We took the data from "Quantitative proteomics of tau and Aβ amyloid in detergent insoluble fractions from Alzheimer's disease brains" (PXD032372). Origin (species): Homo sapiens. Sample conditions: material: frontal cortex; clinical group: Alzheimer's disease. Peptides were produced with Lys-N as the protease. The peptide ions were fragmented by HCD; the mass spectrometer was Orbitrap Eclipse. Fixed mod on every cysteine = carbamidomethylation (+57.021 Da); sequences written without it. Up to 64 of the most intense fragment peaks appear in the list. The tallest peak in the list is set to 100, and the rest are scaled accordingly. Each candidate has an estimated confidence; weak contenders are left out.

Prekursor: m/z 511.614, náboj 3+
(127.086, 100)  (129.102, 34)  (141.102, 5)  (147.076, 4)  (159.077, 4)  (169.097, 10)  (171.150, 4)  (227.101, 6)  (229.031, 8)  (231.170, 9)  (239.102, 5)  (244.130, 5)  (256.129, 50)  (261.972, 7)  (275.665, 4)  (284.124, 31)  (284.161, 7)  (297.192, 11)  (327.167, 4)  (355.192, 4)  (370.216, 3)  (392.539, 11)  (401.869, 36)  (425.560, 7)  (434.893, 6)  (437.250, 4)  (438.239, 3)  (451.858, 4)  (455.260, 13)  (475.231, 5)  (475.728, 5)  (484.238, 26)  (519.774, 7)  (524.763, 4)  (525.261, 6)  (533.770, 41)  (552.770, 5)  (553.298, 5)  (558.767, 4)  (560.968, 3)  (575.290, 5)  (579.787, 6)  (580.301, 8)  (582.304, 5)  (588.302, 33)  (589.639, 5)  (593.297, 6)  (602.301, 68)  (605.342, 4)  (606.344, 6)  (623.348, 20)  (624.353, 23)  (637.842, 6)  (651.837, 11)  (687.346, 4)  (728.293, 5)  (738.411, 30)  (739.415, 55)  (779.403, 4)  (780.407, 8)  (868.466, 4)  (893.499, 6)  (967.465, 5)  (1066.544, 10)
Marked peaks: 602.301 [b10++], 533.770 [b9++], 484.238 [b8++], 651.837 [b11++], 1066.544 [b9], 231.170 [y2], 593.297 [b10-H2O++], 525.261 [b9-NH3++], 475.728 [b8-NH3++], 475.231 [b8-H2O++], 967.465 [b8], 524.763 [b9-H2O++], 275.665 [b4++]
Leading candidate: KRQHSSQDVHVVL 0.90
Modified residues: none | Calculated mass: 1531.8219 Da | Matched intensity: 23% | Bonds covered: 5 of 12 | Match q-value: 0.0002 | Order not fixed by the main ion series: K1-H4, S5-D8, V12-L13